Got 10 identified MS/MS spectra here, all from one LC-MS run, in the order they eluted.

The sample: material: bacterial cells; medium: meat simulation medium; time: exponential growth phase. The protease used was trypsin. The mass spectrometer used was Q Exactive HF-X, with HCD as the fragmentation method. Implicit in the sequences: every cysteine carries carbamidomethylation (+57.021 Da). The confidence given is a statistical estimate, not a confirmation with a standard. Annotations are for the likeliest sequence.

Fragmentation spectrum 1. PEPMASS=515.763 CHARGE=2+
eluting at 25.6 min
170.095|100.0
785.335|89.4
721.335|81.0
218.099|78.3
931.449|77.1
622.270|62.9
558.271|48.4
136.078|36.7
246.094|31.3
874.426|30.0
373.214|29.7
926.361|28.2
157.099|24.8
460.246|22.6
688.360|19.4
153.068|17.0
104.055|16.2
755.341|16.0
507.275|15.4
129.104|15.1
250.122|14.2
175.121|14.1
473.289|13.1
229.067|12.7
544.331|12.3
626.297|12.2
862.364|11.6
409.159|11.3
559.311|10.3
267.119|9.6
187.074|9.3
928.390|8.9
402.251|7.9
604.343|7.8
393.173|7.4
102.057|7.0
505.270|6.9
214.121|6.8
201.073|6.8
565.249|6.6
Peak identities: [(373.214, "y_3 +PEK"), (460.246, "y_4 +S"), (559.311, "y_5 +V"), (688.360, "y_6 +E"), (874.426, "y_8 +GE"), (931.449, "y_9 +G"), (157.099, "b_2 +VG"), (214.121, "b_3 +G"), (129.104, "a_2"), (102.057, "Imm-E")]
ID: VGGEEVSPEK [confident]
Matched intensity: 23%; Neutral mass: 1029.511 Da

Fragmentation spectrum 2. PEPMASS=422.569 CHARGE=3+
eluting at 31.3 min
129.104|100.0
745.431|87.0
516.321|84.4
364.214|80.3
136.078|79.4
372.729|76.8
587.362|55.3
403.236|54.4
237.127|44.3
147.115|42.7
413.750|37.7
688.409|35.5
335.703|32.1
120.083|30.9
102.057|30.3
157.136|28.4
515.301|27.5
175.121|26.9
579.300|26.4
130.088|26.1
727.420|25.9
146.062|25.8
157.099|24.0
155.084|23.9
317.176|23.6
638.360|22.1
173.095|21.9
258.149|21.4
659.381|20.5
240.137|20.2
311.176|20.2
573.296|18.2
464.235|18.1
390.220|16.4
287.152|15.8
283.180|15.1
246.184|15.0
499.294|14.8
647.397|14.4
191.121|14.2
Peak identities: [(147.115, "y_1 +K"), (638.360, "y_5"), (499.294, "b_5"), (130.088, "y_1-17"), (136.078, "Imm-Y")]
ID: KAVEAEYNTLK [probable]
Matched intensity: 13%; Neutral mass: 1264.685 Da

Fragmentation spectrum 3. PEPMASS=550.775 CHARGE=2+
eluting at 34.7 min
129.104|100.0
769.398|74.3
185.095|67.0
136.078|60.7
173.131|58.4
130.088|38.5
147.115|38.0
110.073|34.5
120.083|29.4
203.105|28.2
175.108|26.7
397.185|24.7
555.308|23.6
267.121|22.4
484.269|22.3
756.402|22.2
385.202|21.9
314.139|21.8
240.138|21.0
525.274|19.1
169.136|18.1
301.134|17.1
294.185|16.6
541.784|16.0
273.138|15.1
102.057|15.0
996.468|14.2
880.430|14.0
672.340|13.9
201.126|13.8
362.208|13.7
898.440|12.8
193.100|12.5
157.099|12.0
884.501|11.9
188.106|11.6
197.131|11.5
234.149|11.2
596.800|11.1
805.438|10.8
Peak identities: [(147.115, "y_1 +K"), (234.149, "y_2 +S"), (362.208, "y_3 +Q"), (525.274, "y_4 +Y"), (672.340, "y_5 +F"), (769.398, "y_6 +P"), (385.202, "y_6^2"), (898.440, "y_7 +E"), (203.105, "b_2 +TT"), (129.104, "y_1-18"), (130.088, "y_1-17"), (880.430, "y_7-18"), (185.095, "b_2-18"), (314.139, "b_3-18"), (175.108, "a_2"), (102.057, "Imm-E"), (120.083, "Imm-F"), (136.078, "Imm-Y")]
ID: TTEPFYQSK [confident]
Matched intensity: 59%; Neutral mass: 1099.535 Da

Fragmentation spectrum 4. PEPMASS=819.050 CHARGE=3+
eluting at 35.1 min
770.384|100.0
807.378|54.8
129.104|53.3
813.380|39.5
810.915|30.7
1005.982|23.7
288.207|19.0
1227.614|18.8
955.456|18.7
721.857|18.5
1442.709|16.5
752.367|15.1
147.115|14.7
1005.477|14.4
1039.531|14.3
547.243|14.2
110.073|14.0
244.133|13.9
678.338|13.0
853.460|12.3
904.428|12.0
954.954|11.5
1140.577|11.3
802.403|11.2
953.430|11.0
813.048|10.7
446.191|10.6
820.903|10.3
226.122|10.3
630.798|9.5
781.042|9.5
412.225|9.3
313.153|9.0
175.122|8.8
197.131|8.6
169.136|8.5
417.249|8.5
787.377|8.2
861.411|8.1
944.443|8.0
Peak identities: [(147.115, "y_1 +K"), (807.378, "y_7"), (944.443, "y_8 +H"), (630.798, "y_11^2 +TNT"), (787.377, "y_14^2 +AIE"), (904.428, "y_16^2 +SF"), (954.954, "y_17^2 +T"), (1005.477, "y_18^2 +T"), (446.191, "b_4"), (547.243, "b_5 +T"), (953.430, "b_9"), (129.104, "y_1-18"), (813.048, "parent-18^3"), (813.380, "parent-17^3"), (110.073, "Imm-H"), (955.456, "y_17^2 iso1"), (1005.982, "y_18^2 iso1")]
ID: DSDKTTSFAIETNTHPCTSSQK [probable]
Matched intensity: 46%; Neutral mass: 2454.128 Da

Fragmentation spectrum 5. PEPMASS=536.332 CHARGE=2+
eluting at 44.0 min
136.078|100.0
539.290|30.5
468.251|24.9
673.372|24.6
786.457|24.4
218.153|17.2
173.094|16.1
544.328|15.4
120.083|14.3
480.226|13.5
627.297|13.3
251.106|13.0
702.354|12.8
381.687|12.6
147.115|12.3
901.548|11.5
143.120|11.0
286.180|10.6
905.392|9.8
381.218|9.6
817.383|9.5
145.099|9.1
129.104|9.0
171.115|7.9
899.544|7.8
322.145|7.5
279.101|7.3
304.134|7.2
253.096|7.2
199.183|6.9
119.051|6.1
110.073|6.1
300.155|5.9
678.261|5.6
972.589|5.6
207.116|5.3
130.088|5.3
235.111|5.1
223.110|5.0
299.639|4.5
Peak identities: [(147.115, "y_1 +K"), (901.548, "y_8"), (972.589, "y_9 +A"), (171.115, "b_2 +VA"), (130.088, "y_1-17"), (143.120, "a_2")]
ID: VASENILVVK [probable]
Matched intensity: 10%; Neutral mass: 1070.649 Da

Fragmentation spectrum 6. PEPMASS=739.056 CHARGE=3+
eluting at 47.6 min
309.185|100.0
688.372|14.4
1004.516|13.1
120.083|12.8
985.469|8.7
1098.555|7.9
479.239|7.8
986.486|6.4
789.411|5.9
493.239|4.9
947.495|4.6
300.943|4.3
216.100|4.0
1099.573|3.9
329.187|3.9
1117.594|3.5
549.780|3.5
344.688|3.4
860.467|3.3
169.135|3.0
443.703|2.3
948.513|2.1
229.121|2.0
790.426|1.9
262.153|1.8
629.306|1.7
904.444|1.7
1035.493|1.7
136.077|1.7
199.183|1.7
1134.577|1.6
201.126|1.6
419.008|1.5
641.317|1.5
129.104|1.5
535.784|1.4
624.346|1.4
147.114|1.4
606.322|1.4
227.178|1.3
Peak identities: [(262.153, "y_2 +SR"), (688.372, "y_6"), (344.688, "y_6^2"), (789.411, "y_7 +T"), (860.467, "y_8 +A"), (947.495, "y_9 +S"), (1004.516, "y_10 +G"), (1117.594, "y_11 +L"), (201.126, "b_2 +SL"), (629.306, "b_5 +YHQ"), (443.703, "b_7^2 +CP"), (985.469, "b_8 +V"), (493.239, "b_8^2"), (1098.555, "b_9 +I"), (549.780, "b_9^2"), (606.322, "b_10^2 +L"), (1099.573, "y_11-18"), (216.100, "internal GSA"), (329.187, "internal LGSA"), (136.077, "Imm-Y")]
ID: SLYHQCPVILGSATPSLESR [confident]
Matched intensity: 38%; Neutral mass: 2214.146 Da

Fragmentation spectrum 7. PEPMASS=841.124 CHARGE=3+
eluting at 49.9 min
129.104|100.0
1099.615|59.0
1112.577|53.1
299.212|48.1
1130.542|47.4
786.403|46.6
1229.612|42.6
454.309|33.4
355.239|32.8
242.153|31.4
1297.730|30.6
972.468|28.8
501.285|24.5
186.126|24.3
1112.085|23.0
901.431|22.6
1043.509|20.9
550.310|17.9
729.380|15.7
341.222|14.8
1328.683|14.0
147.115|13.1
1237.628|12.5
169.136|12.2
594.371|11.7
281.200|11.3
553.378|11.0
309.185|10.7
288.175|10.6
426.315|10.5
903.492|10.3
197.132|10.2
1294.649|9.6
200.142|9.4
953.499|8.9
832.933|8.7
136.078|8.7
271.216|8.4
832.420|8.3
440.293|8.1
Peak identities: [(147.115, "y_1 +K"), (903.492, "y_8"), (1099.615, "y_10 +PV"), (550.310, "y_10^2"), (1112.085, "y_20^2"), (186.126, "b_2 +KG"), (299.212, "b_3 +I"), (1237.628, "b_11"), (1294.649, "b_12 +G"), (129.104, "y_1-18"), (281.200, "b_3-18"), (271.216, "a_3"), (136.078, "Imm-Y")]
ID: KGIPVFTYSEDGKPVTNLEEAVK [probable]
Matched intensity: 37%; Neutral mass: 2520.350 Da

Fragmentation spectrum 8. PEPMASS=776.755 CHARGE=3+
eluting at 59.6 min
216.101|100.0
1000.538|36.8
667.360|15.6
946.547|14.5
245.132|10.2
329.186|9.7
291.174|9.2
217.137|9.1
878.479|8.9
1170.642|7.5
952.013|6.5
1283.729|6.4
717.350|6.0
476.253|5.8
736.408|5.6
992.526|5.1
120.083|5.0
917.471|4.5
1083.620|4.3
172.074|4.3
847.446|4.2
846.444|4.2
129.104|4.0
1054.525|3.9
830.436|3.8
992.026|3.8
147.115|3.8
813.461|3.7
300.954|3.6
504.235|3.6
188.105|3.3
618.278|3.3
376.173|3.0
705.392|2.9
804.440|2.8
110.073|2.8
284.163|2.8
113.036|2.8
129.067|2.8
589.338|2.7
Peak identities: [(147.115, "y_1 +K"), (476.253, "y_5"), (589.338, "y_6 +L"), (736.408, "y_7 +F"), (946.547, "y_9 +PI"), (1170.642, "y_11 +SH"), (1283.729, "y_12 +I"), (878.479, "y_16^2"), (952.013, "y_17^2 +F"), (1000.538, "y_18^2 +P"), (667.360, "y_18^3"), (216.101, "b_2 +TN"), (329.186, "b_3 +I"), (129.104, "y_1-18"), (804.440, "y_15-17^2"), (992.026, "y_18-17^2"), (188.105, "a_2"), (172.074, "internal GN"), (217.137, "internal PF-28"), (245.132, "internal PF"), (376.173, "internal PFM"), (504.235, "internal PFMQ"), (618.278, "internal PFMQN"), (717.350, "internal PFMQNV"), (110.073, "Imm-H"), (120.083, "Imm-F"), (992.526, "y_18-17^2 iso1")]
ID: TNIPFMQNVISHPIFLSGNAK [confident]
Matched intensity: 85%; Neutral mass: 2327.243 Da

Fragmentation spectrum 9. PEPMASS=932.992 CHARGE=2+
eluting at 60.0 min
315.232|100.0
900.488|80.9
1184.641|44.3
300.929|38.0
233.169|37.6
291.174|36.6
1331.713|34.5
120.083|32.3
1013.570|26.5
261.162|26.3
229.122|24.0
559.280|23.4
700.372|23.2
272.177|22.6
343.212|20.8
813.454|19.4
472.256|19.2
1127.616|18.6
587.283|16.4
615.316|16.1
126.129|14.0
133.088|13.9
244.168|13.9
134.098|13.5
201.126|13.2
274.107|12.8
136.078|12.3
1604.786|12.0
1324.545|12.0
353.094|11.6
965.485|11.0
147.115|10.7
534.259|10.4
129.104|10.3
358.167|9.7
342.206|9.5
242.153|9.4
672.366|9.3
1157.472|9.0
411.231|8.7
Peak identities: [(272.177, "y_2 +PR"), (343.212, "y_3 +A"), (472.256, "y_4 +E"), (587.283, "y_5 +D"), (700.372, "y_6 +L"), (813.454, "y_7 +I"), (900.488, "y_8 +S"), (1013.570, "y_9 +I"), (1127.616, "y_10 +N"), (1184.641, "y_11 +G"), (1331.713, "y_12 +F"), (261.162, "b_2 +LF"), (534.259, "b_5 +SGE"), (965.485, "b_9"), (233.169, "a_2"), (201.126, "internal IS"), (229.122, "internal LD"), (274.107, "internal SGE"), (342.206, "internal ILD"), (358.167, "internal LDE"), (120.083, "Imm-F")]
ID: LFSGEFGNISILDEAPR [confident]
Matched intensity: 58%; Neutral mass: 1863.969 Da

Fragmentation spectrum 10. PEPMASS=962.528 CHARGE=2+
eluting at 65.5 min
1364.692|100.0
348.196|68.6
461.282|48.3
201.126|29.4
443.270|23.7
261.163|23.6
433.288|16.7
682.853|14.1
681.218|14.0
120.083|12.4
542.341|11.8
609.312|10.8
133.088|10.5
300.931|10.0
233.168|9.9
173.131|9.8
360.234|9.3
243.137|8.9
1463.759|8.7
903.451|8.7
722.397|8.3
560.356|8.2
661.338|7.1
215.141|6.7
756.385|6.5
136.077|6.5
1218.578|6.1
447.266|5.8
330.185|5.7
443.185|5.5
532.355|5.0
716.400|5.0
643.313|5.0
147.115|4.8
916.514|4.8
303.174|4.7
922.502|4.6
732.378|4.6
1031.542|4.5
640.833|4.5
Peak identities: [(147.115, "y_1 +K"), (609.312, "y_4 +FWE"), (722.397, "y_5 +I"), (1364.692, "y_11"), (682.853, "y_11^2"), (1463.759, "y_12 +V"), (732.378, "y_12^2"), (201.126, "b_2 +TV"), (348.196, "b_3 +F"), (461.282, "b_4 +L"), (560.356, "b_5 +V"), (330.185, "b_3-18"), (443.270, "b_4-18"), (542.341, "b_5-18"), (173.131, "a_2"), (433.288, "a_4"), (532.355, "a_5"), (233.168, "internal FL-28"), (261.163, "internal FL"), (360.234, "internal VFL"), (443.185, "internal PSEE"), (120.083, "Imm-F")]
ID: TVFLVPSEESLIFWEK [probable]
Matched intensity: 78%; Neutral mass: 1923.041 Da